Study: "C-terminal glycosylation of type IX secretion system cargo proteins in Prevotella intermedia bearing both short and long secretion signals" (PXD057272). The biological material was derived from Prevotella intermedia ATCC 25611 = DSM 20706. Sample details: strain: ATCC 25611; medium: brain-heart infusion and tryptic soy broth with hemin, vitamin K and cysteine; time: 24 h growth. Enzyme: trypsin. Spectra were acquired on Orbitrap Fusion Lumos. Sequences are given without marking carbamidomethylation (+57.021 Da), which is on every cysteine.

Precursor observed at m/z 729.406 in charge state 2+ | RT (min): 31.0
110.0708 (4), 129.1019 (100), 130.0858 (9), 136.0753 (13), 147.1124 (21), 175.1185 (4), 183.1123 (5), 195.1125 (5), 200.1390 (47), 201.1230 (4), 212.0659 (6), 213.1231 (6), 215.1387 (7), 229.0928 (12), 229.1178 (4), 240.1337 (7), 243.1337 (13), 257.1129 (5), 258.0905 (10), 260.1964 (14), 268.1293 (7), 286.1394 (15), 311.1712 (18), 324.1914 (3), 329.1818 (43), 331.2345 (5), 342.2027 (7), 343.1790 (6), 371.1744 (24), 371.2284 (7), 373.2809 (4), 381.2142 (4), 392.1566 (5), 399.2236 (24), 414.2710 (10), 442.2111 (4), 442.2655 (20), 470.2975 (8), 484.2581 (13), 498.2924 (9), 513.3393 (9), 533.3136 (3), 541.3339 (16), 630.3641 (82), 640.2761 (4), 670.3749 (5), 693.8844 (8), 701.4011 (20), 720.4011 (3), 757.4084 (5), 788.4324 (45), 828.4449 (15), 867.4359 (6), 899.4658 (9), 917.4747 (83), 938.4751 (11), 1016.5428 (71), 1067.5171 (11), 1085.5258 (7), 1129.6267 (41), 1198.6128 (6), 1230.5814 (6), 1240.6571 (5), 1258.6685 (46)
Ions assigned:
| m/z | ion |
|---|---|
| 147.11 | y1 +K |
| 260.20 | y2 +I |
| 373.28 | y3 +I |
| 533.31 | y4 +C |
| 630.36 | y5 +P |
| 701.40 | y6 +A |
| 788.43 | y7 +S |
| 917.47 | y8 +E |
| 1016.54 | y9 +V |
| 1129.63 | y10 +L |
| 1258.67 | y11 +E |
| 693.88 | y12^2+ +K |
| 200.14 | b2 +AK |
| 329.18 | b3 +E |
| 442.27 | b4 +L |
| 541.33 | b5 +V |
| 670.37 | b6 +E |
| 757.41 | b7 +S |
| 828.44 | b8 +A |
| 1085.53 | b10 +PC |
| 1198.61 | b11 +I |
| 129.10 | y1-18 |
| 130.09 | y1-17 |
| 899.47 | y8-18 |
| 1240.66 | y11-18 |
| 183.11 | b2-17 |
| 311.17 | b3-18 |
| 1067.52 | b10-18 |
| 414.27 | a4 |
| 513.34 | a5 |
| 720.40 | p-18^2+ |
| 201.12 | int VE-28 |
| 215.14 | int EL-28 |
| 229.12 | int VE |
| 243.13 | int EL |
| 258.09 | int PC |
| 324.19 | int ELV-18 |
| 342.20 | int ELV |
| 371.17 | int PCI |
| 371.23 | int KEL |
| 442.21 | int APCI |
| 470.30 | int KELV |
| 484.26 | int PCII |
Leading candidate: AKELVESAPCIIK, very high, 99%
PTMs: only the fixed ones | Explained intensity: 85% | Backbone bonds with an ion: 12 of 12 | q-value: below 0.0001 | Protein: 50S ribosomal protein L7/L12 (CLI71_03905, A0A2A6EGQ1) | Protein positions: 520-532 | Precursor neutral mass: 1456.797 Da | Stretches of unproven order: none
Probably mixed in: NNYEAYNCVIAK (2+, m/z 729.84): b2 229.09, y3 331.23, b3 392.16, y7 867.44, y8 938.48, y10 1230.58